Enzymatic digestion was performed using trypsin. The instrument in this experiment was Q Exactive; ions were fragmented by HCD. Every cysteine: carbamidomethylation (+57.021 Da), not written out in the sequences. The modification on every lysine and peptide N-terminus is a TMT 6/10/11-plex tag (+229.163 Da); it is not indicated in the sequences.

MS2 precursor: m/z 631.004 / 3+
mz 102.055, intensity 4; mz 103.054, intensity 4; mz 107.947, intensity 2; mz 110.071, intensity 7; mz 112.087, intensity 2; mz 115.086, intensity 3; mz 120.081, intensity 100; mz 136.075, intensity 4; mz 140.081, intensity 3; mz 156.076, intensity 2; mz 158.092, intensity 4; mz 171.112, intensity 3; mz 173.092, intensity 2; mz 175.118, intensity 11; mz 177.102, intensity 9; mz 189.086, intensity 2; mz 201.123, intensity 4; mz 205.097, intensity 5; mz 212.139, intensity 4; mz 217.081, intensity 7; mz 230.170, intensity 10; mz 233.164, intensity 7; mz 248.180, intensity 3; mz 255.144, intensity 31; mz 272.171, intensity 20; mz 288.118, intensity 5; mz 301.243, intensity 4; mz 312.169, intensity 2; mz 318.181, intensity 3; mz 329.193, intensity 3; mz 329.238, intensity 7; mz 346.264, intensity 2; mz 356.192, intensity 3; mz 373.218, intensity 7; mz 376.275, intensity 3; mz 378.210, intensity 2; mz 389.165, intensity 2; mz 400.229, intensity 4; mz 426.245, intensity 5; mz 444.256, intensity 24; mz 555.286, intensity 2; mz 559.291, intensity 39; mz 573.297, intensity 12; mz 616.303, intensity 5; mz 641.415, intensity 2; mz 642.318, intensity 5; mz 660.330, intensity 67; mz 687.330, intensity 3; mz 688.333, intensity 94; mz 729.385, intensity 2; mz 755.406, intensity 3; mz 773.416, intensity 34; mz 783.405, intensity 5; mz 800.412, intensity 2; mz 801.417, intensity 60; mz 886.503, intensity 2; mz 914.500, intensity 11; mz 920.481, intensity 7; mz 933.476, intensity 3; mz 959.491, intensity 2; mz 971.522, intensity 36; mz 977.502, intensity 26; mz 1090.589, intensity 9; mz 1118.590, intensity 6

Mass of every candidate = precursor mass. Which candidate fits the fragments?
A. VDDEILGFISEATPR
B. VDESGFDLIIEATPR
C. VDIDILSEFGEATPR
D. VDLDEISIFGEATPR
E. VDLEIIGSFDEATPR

VDDEILGFISEATPR, option A. Matches among the b and y ions: 17 for A, 7 for B, 6 for C, 10 for D and 7 for E.

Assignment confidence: very strong, 99%
Peak identities:
102.055 → imm. E
112.087 → imm. R-NH3
120.081 → imm. F
158.092 → y1-NH3
171.112 → int. LG
173.092 → int. AT
175.118 → y1
177.102 → int. GF-CO
189.086 → int. SE-CO
201.123 → int. IS
205.097 → int. GF
217.081 → int. SE
230.170 → tag ion
255.144 → y2-NH3
272.171 → y2
288.118 → int. SEA
301.243 → a1
318.181 → int. LGF
329.238 → b1
356.192 → y3-NH3
373.218 → y3
389.165 → int. SEAT
426.245 → y4-H2O
444.256 → y4
555.286 → y5-H2O
559.291 → b3
573.297 → y5
642.318 → y6-H2O
660.330 → y6
688.333 → b4
755.406 → y7-H2O
773.416 → y7
783.405 → b5-H2O
801.417 → b5
886.503 → a6
914.500 → b6
920.481 → y8
959.491 → y9-H2O
971.522 → b7
977.502 → y9
1090.589 → y10
1118.590 → b8